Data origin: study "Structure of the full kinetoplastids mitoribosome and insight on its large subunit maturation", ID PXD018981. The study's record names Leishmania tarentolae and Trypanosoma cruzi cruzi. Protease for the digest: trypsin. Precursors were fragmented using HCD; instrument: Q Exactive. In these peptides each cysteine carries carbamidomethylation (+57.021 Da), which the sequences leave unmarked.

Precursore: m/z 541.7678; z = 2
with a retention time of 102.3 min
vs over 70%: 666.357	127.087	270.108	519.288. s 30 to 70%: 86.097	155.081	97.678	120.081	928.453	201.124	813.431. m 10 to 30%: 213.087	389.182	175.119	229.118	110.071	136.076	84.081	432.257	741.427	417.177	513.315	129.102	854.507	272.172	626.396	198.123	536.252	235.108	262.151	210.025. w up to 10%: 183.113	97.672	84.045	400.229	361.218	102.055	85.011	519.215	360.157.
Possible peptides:
  GPDFFSAVSR: almost certain, 99%
Modifications: none
Elemental formula: C49H71N13O15
Precursor error: +1.7 ppm
Backbone bonds with an ion: 8 of 9
Protein match: Uncharacterized protein (LtaPh_2710600, A0A640KKI3)
Organism: Leishmania tarentolae
Order not shown by the fragments: G1-P2
Interpreted peaks: 666.357: y6+, 127.087: a2+, 270.108: b3+, 519.288: y5+, 155.081: b2+, 120.081: imm. F, 928.453: y8+, 813.431: y7+, 213.087: int(PD), 389.182: a4+, 175.119: y1+, 432.257: y4+, 417.177: b4+, 235.108: int(FS), 262.151: y2+, 361.218: y3+, 360.157: int(PDF)